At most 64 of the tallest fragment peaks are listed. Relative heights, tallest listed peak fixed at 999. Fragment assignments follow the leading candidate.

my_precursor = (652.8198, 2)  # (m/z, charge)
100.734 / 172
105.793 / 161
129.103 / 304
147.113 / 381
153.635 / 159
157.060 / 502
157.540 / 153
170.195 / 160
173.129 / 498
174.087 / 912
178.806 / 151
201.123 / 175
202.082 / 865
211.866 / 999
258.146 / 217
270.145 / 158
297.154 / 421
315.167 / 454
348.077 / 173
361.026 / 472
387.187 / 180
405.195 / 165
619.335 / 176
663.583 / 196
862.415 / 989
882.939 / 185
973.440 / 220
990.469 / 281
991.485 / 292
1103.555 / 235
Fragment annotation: [(147.113, "y1"), (405.195, "y3"), (619.335, "y5"), (862.415, "y7"), (990.469, "y8"), (1103.555, "y9"), (202.082, "b2"), (315.167, "b3"), (129.103, "y1-18"), (258.146, "y2-18"), (387.187, "y3-18"), (973.440, "y8-17"), (297.154, "b3-18"), (174.087, "a2"), (173.129, "int. SL-28"), (201.123, "int. SL")]
Top candidate: NSLQDQTLEEK, very high, 99%
Modifications: none
Monoisotopic mass: 1303.6256 Da
Share of listed intensity explained: 62%
Bond coverage: 6 of 10
Protein match: Replicative helicase loader DnaI (dnaI, P06567)
Location: 206-216
Taxon: Bacillus subtilis
Order not shown by the fragments: N1-S2, D5-Q6, T7-L8

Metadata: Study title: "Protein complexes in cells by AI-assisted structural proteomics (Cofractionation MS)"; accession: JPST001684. Material from Bacillus subtilis subsp. subtilis str. 168 was analysed. Sample details: strain: 168. Digested with trypsin. Note that the instrument was Q Exactive.